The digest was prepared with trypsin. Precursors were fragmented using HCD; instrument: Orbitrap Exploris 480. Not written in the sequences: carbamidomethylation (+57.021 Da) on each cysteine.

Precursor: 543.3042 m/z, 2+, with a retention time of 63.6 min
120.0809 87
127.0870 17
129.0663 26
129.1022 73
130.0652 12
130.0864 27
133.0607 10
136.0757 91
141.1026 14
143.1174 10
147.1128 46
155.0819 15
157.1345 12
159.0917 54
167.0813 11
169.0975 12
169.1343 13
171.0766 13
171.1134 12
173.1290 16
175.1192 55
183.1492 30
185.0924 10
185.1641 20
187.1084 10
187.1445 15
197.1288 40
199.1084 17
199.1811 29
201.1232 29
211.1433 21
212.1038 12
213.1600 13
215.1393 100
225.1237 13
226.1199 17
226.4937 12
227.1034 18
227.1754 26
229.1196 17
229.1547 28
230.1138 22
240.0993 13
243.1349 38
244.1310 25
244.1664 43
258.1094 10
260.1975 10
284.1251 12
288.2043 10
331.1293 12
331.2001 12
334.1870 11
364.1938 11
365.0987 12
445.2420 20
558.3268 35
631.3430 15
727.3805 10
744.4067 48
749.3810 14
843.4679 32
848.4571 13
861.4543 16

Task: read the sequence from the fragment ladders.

The precursor has m/z 543.3042 and charge 2+, which gives a neutral mass of 1084.594 Da.

y series, reading in from the C-terminus, initial value water plus a proton (19.018):
y1 147.1128: +128.0950 = K
y2 244.1664: +97.0536 = P
y3 331.2001: +87.0337 = S
y4 445.2420: +114.0419 = N
y5 558.3268: +113.0848 = L/I
y6 744.4067: +186.0799 = W
y7 843.4679: +99.0612 = V
MH+ minus the last y ion: 242.13 = possibly E + L/I, or K + N (order not shown)

Together the steps give [gap 242.13]VWLNSPK, with each open stretch written as its mass. L = Leu or Ile.

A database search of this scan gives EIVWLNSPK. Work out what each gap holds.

242.13: EI, 242.127 by calculation
Whole peptide: calculated 1084.592 Da, measured 1084.594.

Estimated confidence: confident
Ions assigned: 147.1128 -> y1, 244.1664 -> y2, 331.2001 -> y3, 445.2420 -> y4, 558.3268 -> y5, 744.4067 -> y6, 843.4679 -> y7, 243.1349 -> b2, 129.1022 -> y1-H2O, 130.0864 -> y1-NH3, 727.3805 -> y6-NH3, 364.1938 -> y6-NH3++, 225.1237 -> b2-H2O, 215.1393 -> a2, 159.0917 -> imm(W)